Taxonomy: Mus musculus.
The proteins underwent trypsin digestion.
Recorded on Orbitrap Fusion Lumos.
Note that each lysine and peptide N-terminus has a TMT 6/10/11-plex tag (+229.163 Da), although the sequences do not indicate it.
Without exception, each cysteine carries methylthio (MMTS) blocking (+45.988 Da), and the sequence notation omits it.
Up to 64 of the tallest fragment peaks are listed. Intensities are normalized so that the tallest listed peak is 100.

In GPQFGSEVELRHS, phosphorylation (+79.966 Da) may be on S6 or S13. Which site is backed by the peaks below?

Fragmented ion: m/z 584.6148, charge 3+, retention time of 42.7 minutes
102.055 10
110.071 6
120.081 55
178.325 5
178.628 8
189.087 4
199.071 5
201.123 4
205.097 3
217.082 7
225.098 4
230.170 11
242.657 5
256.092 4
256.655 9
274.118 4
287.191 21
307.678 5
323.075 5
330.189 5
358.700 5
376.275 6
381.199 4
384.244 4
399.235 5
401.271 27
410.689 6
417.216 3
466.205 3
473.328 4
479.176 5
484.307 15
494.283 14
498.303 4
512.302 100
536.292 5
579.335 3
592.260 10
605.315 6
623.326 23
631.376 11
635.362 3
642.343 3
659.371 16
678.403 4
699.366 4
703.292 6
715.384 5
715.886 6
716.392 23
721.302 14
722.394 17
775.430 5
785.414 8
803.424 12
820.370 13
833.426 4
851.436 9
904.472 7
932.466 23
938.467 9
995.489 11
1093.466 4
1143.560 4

GPQFGSEVELRHS(ph), with S13 as the site. What is seen for y5 at 721.302, y6 at 820.370 and b7 at 932.466 fits S13 and does not fit S6.

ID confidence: 99%
Assignments:
102.055: imm E
110.071: imm H
120.081: imm F
189.087: internal-SE-CO
199.071: internal-SE-H2O
205.097: internal-FG
217.082: internal-SE
225.098: y2-H3PO4
230.170: whole tag
287.191: b1
323.075: y2
381.199: y3-H3PO4
384.244: b2
399.235: internal-ELR
410.689: y6^2
466.205: y7-H2O^2
479.176: y3
484.307: a3
498.303: internal-VELR
512.302: b3
536.292: internal-ELRH
592.260: y4
623.326: y5-H3PO4
631.376: a4
642.343: b4-NH3
659.371: b4
699.366: b5-NH3
703.292: y5-H2O
715.384: b11^2
715.886: b11^2 M+1
716.392: b5
721.302: y5
722.394: y6-H3PO4
775.430: a6
785.414: b6-H2O
803.424: b6
820.370: y6
851.436: y7-H3PO4
904.472: a7
932.466: b7
938.467: y8-H3PO4
995.489: y9-H3PO4
1093.466: y9
1143.560: b9-NH3